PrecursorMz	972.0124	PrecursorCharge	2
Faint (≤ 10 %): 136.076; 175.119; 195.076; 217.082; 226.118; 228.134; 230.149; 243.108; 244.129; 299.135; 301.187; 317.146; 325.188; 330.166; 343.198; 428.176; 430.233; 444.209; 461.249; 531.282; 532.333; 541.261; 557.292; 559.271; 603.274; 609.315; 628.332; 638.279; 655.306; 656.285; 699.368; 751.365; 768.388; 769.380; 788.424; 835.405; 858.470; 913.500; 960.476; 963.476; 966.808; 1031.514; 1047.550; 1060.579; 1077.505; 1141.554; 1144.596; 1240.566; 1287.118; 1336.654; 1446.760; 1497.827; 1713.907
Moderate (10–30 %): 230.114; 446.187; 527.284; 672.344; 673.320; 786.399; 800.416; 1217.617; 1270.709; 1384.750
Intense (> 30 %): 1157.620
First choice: TQSEINLPFITATPEGPK (0.99)
Precursor error: +2.8 ppm | Explained intensity: 65% | Bonds covered: 13 of 17
Peak identities:
| m/z | ion |
|---|---|
| 217.08 | internal SE |
| 228.13 | internal IN |
| 230.11 | b2 |
| 299.14 | b3-H2O |
| 301.19 | y3 |
| 317.15 | b3 |
| 325.19 | internal NLP |
| 330.17 | internal SEI |
| 428.18 | b4-H2O |
| 430.23 | y4 |
| 444.21 | internal SEIN |
| 446.19 | b4 |
| 527.28 | y5 |
| 541.26 | b5-H2O |
| 559.27 | b5 |
| 628.33 | y6 |
| 655.31 | b6-H2O |
| 656.29 | b6-NH3 |
| 673.32 | b6 |
| 699.37 | y7 |
| 768.39 | b7-H2O |
| 769.38 | b7-NH3 |
| 786.40 | b7 |
| 800.42 | y8 |
| 913.50 | y9 |
| 1157.62 | y11 |
| 1270.71 | y12 |
| 1384.75 | y13 |
| 1497.83 | y14 |
| 1713.91 | y16 |

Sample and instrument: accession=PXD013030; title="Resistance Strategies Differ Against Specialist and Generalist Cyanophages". Conditions of this sample: organism: Synechococcus; treatment: cyanophage infection. Digest: trypsin. Run on Q Exactive, fragmented with HCD.